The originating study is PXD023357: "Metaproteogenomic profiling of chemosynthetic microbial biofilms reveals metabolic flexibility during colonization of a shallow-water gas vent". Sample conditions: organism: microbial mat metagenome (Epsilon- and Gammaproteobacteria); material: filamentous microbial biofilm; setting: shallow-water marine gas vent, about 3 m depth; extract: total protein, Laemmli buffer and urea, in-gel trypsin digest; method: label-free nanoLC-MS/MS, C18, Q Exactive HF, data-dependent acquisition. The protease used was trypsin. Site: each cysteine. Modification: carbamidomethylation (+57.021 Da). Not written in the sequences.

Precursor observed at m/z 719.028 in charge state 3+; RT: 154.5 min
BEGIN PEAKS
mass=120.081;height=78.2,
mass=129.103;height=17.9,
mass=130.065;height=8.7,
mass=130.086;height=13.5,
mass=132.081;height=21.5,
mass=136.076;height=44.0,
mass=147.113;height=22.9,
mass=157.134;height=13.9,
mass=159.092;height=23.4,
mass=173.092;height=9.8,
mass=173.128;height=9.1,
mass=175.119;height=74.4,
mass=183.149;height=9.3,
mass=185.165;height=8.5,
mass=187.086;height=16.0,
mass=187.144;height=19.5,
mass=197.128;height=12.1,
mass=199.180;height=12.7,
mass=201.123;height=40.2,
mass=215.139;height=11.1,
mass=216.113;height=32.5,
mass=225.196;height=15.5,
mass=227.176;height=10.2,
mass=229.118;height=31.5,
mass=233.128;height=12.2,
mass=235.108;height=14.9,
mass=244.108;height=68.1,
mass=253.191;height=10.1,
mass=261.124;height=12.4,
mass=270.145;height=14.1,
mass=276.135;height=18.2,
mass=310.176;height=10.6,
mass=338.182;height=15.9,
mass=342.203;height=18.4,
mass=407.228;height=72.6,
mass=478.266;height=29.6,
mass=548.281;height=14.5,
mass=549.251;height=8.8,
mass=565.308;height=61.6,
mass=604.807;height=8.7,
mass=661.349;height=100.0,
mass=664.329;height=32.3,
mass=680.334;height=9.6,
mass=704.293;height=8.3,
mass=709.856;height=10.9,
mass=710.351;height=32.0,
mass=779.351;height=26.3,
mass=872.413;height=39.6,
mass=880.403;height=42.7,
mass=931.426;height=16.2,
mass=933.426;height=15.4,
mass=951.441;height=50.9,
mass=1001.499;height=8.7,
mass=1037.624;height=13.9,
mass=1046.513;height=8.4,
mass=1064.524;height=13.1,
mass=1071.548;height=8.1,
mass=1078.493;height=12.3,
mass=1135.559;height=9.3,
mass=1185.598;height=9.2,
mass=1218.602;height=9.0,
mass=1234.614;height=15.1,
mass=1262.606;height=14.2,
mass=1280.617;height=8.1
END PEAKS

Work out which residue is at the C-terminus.
Lysine, K.

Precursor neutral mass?
2154.062 Da, found by subtracting 1.00728 from the m/z and multiplying the difference by 3.

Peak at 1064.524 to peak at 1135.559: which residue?
Gap of 71.035 observed, consistent with residue mass 71.037 for alanine (A).

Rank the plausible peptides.
GWFQSSLLTALATN(deam)GEAPYK, 99%

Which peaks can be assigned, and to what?
immonium F = 120.081, y1-H2O+ = 129.103, y1-NH3+ = 130.086, immonium Y = 136.076, y1+ = 147.113, immonium W = 159.092, int(TA) = 173.092, int(SL-CO) = 173.128, int(LT-CO) = 187.144, int(LT-H2O) = 197.128, int(LL-CO) = 199.180, int(SL) = 201.123, int(LT) = 215.139, a2+ = 216.113, int(LL) = 227.176, int(PY-CO) = 233.128, b2+ = 244.108, int(PY) = 261.124, int(FQ) = 276.135, y2+ = 310.176, y3+ = 407.228, y4+ = 478.266, y6+ = 664.329, y7+ = 779.351, y8+ = 880.403, y9-H2O+ = 933.426, y9+ = 951.441, y10-H2O+ = 1046.513, y10+ = 1064.524, y11+ = 1135.559, y12-H2O+ = 1218.602

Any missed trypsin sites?
It has none.

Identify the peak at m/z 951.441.
The signal at m/z 951.441 is annotated y9+: the last 9 residues (ATNGEAPYK), charge 1+.

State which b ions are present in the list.
b2.

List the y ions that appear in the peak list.
y1, y2, y3, y4, y6, y7, y8, y9, y10 and y11.